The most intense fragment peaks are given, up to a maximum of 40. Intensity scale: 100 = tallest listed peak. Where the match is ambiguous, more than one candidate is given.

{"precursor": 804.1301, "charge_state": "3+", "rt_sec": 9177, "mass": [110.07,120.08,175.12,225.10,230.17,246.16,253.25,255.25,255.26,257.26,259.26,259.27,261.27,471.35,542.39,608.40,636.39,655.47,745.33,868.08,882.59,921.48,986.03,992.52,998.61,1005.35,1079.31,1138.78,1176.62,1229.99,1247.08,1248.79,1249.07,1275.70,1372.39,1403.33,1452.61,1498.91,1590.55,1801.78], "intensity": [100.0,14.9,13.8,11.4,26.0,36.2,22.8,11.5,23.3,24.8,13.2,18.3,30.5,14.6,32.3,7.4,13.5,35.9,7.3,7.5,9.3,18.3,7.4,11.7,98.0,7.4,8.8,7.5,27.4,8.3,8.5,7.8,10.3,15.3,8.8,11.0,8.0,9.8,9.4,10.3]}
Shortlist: {"K[+229.1629]IALLDDHVALAFAGLTADAR": "tentative", "[+229.1629]-KIALLDDHVALAFAGLTADAR": "tentative"}
Localization is not certain.
Interpreted peaks, assuming the first:
175.12 y1+
246.16 y2+
921.48 y9+
992.52 y10+
1275.70 y13+
471.35 b2+
542.39 b3+
655.47 b4+
998.61 b7+
110.07 imm. H
120.08 imm. F
230.17 tag ion

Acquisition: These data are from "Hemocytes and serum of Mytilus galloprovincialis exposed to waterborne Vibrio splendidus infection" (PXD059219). Taxon: Mytilus galloprovincialis. Conditions of this sample: run type: fraction series; material: hemocytes; tmt mix: 5 control and 5 Vibrio splendidus infected pools; fraction: high pH fraction 6. Protease used: trypsin. The measurements were made on LTQ Orbitrap Elite.